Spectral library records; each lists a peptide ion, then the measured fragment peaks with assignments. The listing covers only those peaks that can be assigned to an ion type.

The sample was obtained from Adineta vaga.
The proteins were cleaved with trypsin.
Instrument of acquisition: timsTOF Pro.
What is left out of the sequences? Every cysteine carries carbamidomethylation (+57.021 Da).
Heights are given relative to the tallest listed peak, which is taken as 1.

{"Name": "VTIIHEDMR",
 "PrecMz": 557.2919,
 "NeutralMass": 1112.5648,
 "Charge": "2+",
 "MZ": [251.153, 267.108, 296.197, 306.160, 314.204, 364.125, 380.191, 382.138, 421.187, 457.233, 495.219, 513.178, 532.219, 550.229, 564.352, 670.264, 687.288, 693.391, 783.349, 800.372, 808.423, 913.457, 996.495, 997.484, 1014.506, 1113.573],
 "RelativeIntensity": [0.02, 0.01, 0.11, 0.28, 0.03, 0.01, 0.02, 0.09, 0.09, 0.03, 0.03, 0.01, 0.01, 0.24, 0.02, 0.12, 1.00, 0.01, 0.03, 0.68, 0.07, 0.24, 0.02, 0.01, 0.30, 0.18],
 "annotation": ["internal-IH", "y4-NH3++", "b3-H2O+", "y2+", "b3+", "internal-HED-H2O", "internal-IHE", "internal-HED", "y3+", "y7++", "internal-IHED", "internal-HEDM", "y4-H2O+", "y4+", "b5+", "y5-NH3+", "y5+", "b6+", "y6-NH3+", "y6+", "b7+", "y7+", "y8-H2O+", "y8-NH3+", "y8+", "precursor+"]}
Probability correct: 99%

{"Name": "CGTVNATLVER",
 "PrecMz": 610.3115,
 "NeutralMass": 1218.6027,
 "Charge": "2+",
 "MZ": [301.098, 304.164, 319.108, 386.206, 400.168, 403.231, 418.178, 499.286, 515.196, 516.317, 521.290, 532.221, 585.244, 617.364, 686.300, 688.402, 785.417, 799.383, 802.444, 884.481, 901.513, 984.549, 1002.563, 1059.582, 1219.616],
 "RelativeIntensity": [0.08, 0.04, 0.20, 0.04, 0.08, 0.10, 0.06, 0.03, 0.03, 0.11, 0.02, 0.02, 0.04, 0.42, 0.02, 0.38, 0.07, 0.02, 1.00, 0.03, 0.37, 0.04, 0.19, 0.09, 0.22],
 "annotation": ["b3-H2O+", "y2+", "b3+", "y3-NH3+", "b4-H2O+", "y3+", "b4+", "y4-NH3+", "b5-NH3+", "y4+", "y10-H2O++", "b5+", "b6-H2O+", "y5+", "b7-H2O+", "y6+", "y7-NH3+", "b8-H2O+", "y7+", "y8-NH3+", "y8+", "y9-H2O+", "y9+", "y10+", "precursor+"]}
Probability correct: 99%

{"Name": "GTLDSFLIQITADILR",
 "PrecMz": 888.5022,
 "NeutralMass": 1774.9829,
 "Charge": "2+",
 "MZ": [387.190, 401.289, 456.210, 474.222, 516.318, 587.353, 593.294, 603.276, 621.287, 670.383, 688.400, 706.379, 716.361, 734.373, 801.482, 829.444, 847.461, 879.493, 929.541, 957.508, 975.512, 1042.626, 1070.597, 1088.601, 1155.718, 1302.779, 1504.839, 1617.940, 1775.990],
 "RelativeIntensity": [0.08, 0.05, 0.05, 0.04, 0.10, 0.23, 0.08, 0.24, 0.18, 0.03, 0.58, 0.10, 0.31, 0.34, 0.45, 0.17, 0.24, 0.10, 1.00, 0.07, 0.08, 0.80, 0.08, 0.11, 0.25, 0.11, 0.06, 0.05, 0.22],
 "annotation": ["b4+", "y3+", "b5-H2O+", "b5+", "y4+", "y5+", "a6+", "b6-H2O+", "b6+", "y6-H2O+", "y6+", "a7+", "b7-H2O+", "b7+", "y7+", "b8-H2O+", "b8+", "precursor-H2O++", "y8+", "b9-H2O+", "b9+", "y9+", "b10-H2O+", "b10+", "y10+", "y11+", "y13+", "y14+", "precursor+"]}
Probability correct: 99%